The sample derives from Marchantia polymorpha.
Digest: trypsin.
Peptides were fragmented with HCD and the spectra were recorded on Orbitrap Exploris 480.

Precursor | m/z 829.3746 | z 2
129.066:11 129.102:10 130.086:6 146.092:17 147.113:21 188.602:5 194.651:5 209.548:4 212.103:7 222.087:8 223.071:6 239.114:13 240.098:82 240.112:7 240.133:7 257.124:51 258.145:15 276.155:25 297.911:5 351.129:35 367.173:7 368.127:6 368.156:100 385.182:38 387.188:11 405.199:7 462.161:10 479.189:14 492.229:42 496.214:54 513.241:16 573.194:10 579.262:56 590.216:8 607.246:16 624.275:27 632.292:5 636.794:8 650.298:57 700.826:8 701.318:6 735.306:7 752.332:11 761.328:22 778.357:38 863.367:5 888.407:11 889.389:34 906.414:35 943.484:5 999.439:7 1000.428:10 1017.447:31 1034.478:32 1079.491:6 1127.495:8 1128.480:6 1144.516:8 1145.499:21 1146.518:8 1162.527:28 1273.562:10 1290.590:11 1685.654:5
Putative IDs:
1. [-17.0265]-QQQQQQQQASSEEK (confident)
Precursor error: +0.4 ppm
Explained intensity: 86%
Backbone bonds with an ion: 12 of 13
Stretches of unproven order: Q1-Q2
Ions assigned:
129.066 11 none
129.102 10 y1-H2O+
130.086 6 y1-NH3+
146.092 17 none
147.113 21 y1+
188.602 5 none
194.651 5 none
209.548 4 none
212.103 7 a2+
222.087 8 b2-H2O+
223.071 6 b2-NH3+
239.114 13 none
240.098 82 b2+
240.112 7 none
240.133 7 none
257.124 51 internal QQ
258.145 15 y2-H2O+
276.155 25 y2+
297.911 5 none
351.129 35 b3-NH3+
367.173 7 none
368.127 6 none
368.156 100 b3+
385.182 38 internal QQQ
387.188 11 y3-H2O+
405.199 7 y3+
462.161 10 none
479.189 14 b4-NH3+
492.229 42 y4+
496.214 54 b4+
513.241 16 internal QQQQ
573.194 10 none
579.262 56 y5+
590.216 8 none
607.246 16 b5-NH3+
624.275 27 b5+
632.292 5 y6-H2O+
636.794 8 y11-H2O++
650.298 57 y6+
700.826 8 y12-H2O++
701.318 6 y12-NH3++
735.306 7 b6-NH3+
752.332 11 b6+
761.328 22 y7-NH3+
778.357 38 y7+
863.367 5 b7-NH3+
888.407 11 y8-H2O+
889.389 34 y8-NH3+
906.414 35 y8+
943.484 5 none
999.439 7 none
1000.428 10 none
1017.447 31 y9-NH3+
1034.478 32 y9+
1079.491 6 b9+
1127.495 8 none
1128.480 6 none
1144.516 8 y10-H2O+
1145.499 21 y10-NH3+
1146.518 8 none
1162.527 28 y10+
1273.562 10 y11-NH3+
1290.590 11 y11+
1685.654 5 none